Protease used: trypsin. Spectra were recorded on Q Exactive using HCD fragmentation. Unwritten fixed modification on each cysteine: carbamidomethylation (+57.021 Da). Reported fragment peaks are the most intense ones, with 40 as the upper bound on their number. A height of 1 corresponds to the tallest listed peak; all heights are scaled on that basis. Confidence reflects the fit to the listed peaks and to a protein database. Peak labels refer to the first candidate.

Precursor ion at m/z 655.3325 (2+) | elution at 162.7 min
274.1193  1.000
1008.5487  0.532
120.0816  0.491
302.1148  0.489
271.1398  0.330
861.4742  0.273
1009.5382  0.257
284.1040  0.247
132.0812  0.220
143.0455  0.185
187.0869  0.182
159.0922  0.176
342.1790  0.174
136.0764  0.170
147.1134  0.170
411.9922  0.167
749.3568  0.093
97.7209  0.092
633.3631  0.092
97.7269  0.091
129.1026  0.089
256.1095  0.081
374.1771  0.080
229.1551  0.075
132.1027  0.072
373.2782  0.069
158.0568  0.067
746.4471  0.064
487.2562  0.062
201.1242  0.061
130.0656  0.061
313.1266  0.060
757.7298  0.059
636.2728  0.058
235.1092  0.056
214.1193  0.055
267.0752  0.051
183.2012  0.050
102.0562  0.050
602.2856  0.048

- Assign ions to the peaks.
  y1 at 147.1134 | y3 at 373.2782 | y5 at 633.3631 | y6 at 746.4471 | y7 at 861.4742 | y8 at 1008.5487 | b2 at 302.1148 | y1-H2O at 129.1026 | b2-H2O at 284.1040 | a2 at 274.1193 | int IME at 374.1771 | int IMEL at 487.2562 | immonium E at 102.0562 | immonium F at 120.0816 | immonium W at 159.0922

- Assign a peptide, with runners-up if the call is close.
  1. DWFDIMELIK (0.99)

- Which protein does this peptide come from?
  MACPF domain-containing protein (NEMVEDRAFT_v1g196263, A7RF41), residues 1077 to 1086.